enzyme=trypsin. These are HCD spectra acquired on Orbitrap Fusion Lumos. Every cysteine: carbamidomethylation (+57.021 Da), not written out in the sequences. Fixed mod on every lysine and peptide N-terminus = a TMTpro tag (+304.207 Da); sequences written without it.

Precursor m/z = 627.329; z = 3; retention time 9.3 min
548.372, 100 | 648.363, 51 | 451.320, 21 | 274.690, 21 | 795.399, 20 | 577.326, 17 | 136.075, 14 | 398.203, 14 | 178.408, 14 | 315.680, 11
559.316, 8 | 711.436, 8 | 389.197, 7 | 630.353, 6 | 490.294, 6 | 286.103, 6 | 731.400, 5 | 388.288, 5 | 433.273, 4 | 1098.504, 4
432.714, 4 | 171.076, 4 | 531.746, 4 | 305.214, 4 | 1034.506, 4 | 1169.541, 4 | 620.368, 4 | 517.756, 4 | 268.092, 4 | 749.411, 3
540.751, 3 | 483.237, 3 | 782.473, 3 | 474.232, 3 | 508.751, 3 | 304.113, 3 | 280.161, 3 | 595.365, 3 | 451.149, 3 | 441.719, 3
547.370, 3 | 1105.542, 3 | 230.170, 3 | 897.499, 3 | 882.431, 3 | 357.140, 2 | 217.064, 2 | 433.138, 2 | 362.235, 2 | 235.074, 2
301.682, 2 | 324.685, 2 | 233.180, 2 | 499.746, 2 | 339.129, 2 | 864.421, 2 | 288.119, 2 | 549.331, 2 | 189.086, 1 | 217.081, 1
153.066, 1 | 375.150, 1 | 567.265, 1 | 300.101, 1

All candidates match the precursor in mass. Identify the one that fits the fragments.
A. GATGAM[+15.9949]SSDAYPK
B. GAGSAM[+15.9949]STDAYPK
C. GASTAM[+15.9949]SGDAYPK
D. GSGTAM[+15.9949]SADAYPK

Final answer: B, GAGSAM[+15.9949]STDAYPK.

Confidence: 99%
Fragment matches: Imm-Y 136.075, int ST-H2O 171.076, int ST 189.086, int M[+15.9949]S-H2O 217.064, int TD 217.081, int M[+15.9949]S 235.074, y2²⁺ 274.690, int STD-H2O 286.103, int TDA 288.119, int STD 304.113, intact tag 305.214, b1 362.235, int STDA 375.150, b2 433.273, int M[+15.9949]STD 451.149, y1 451.320, y11³⁺ 483.237, b3 490.294, y2 548.372, a4 549.331, b4-H2O 559.316, b4 577.326, a5 620.368, b5-H2O 630.353, b5 648.363, y3 711.436, b6-CH4SO 731.400, y4 782.473, b6 795.399, b7-H2O 864.421, b7 882.431, y5 897.499, b9-CH4SO 1034.506, b9 1098.504, b10-CH4SO 1105.542, b10 1169.541